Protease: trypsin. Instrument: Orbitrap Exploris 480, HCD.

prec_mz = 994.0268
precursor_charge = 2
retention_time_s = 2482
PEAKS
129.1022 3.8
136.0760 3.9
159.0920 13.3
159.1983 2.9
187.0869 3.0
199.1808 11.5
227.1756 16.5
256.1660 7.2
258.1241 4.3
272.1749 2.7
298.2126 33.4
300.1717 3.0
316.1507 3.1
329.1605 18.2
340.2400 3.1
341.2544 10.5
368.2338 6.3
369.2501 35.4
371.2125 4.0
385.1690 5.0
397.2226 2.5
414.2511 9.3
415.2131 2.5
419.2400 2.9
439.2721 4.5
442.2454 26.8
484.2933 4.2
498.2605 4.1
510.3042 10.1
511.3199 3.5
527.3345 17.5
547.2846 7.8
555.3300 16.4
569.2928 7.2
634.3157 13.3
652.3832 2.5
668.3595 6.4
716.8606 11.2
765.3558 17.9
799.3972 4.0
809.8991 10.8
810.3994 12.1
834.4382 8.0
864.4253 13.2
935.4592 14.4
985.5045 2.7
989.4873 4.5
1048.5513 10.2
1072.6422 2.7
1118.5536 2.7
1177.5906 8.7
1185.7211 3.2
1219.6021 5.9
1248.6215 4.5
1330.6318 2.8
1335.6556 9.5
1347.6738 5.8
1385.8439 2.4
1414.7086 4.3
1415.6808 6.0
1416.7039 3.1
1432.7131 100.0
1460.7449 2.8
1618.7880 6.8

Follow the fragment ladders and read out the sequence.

Precursor: m/z 994.0268; charge: 2+; neutral mass: 1986.039 Da.

Here is the y series, read from the C-terminus and starting from water plus a proton (19.018):
y 547.2846: +528.2668 = an unresolved gap
y 634.3157: +87.0311 = S
y 765.3558: +131.0401 = M
y 864.4253: +99.0695 = V
y 935.4592: +71.0339 = A
y 1048.5513: +113.0921 = L/I
y 1177.5906: +129.0393 = E
y 1248.6215: +71.0309 = A
y 1335.6556: +87.0341 = S
y 1432.7131: +97.0575 = P
y 1618.7880: +186.0749 = W
MH+ - last y ion: 368.26 = an unresolved gap

b-ion series, N-terminus onward, starting at 1.007 (a proton):
b2 227.1756: +226.1683 = possibly L/I + L/I
b3 298.2126: +71.0370 = A
b4 369.2501: +71.0375 = A
b5 555.3300: +186.0799 = W
b6 652.3832: +97.0532 = P

What the steps support is (226.1683 Da)AAWPSAELAVMS(528.2668 Da); they leave the rest open. Mass does not tell L from I, so L stands for either.

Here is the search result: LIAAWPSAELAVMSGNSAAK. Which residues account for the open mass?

Gap 226.1683 -> LI (226.168)
Gap 528.2668 -> GNSAAK (528.266)
Whole peptide: calculated 1986.024 Da, measured 1986.039.

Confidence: 0.99
Fragment assignments:
129.1022	y1-H2O
159.0920	immonium W
199.1808	a2
227.1756	b2
256.1660	internal-IAA
258.1241	internal-AW
298.2126	b3
329.1605	internal-AAW
341.2544	a4
369.2501	b4
385.1690	internal-PSAE
442.2454	internal-IAAW
527.3345	a5
547.2846	y6
555.3300	b5
569.2928	internal-PSAELA
634.3157	y7
652.3832	b6
716.8606	y15++
765.3558	y8
809.8991	y16++
810.3994	y16++ iso1
864.4253	y9
935.4592	y10
985.5045	parent-NH3++
1048.5513	y11
1177.5906	y12
1248.6215	y13
1335.6556	y14
1414.7086	y15-H2O
1415.6808	y15-NH3
1432.7131	y15
1618.7880	y16